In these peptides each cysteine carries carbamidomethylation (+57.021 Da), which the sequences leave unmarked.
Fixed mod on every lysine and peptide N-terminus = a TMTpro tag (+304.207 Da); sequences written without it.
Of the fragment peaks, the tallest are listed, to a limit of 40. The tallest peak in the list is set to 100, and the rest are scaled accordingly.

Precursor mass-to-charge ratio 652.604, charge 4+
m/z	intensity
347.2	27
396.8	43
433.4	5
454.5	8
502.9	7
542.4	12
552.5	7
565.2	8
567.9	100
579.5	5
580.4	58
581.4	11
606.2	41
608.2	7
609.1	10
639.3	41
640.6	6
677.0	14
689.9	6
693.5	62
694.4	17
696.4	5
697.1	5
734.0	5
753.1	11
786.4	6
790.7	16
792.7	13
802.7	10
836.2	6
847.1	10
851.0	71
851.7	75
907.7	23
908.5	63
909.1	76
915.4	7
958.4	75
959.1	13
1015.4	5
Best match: AGFIVDPVILDLIEEDPQAAR, carrying a sodium ion in place of a proton (+21.982 Da) at an undetermined site [very likely, 90%]
Taxon: Streptomyces venezuelae
Measured neutral mass: 2606.387 Da
Explained peaks:
- 396.8: b5²⁺
- 433.4: b2
- 454.5: b6²⁺
- 502.9: b7²⁺
- 542.4: y5
- 580.4: b3
- 581.4: b3 isotope
- 609.1: b9²⁺
- 639.3: y6-H2O or y11²⁺
- 693.5: b4
- 694.4: b4 isotope
- 696.4: y12²⁺
- 734.0: b11²⁺
- 753.1: y13²⁺
- 786.4: y7
- 790.7: b12²⁺
- 792.7: b5
- 802.7: y14²⁺
- 847.1: b13²⁺
- 851.0: y15²⁺
- 907.7: b6
- 908.5: y16²⁺
- 915.4: y8
- 958.4: y17²⁺

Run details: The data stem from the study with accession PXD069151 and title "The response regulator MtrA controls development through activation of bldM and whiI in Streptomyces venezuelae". Organism of origin: Streptomyces venezuelae. Conditions of this sample: strain: NRRL B-65442; material: mycelium from agar colonies; time: 5 days; mixed channels: wild type and mtrA deletion, each on MYM agar and R2YE agar; genome: NZ_CP018074.1. Proteolysis: trypsin. Acquired on Orbitrap Eclipse with CID. MS2 resolution: low (0.5 m/z tolerance).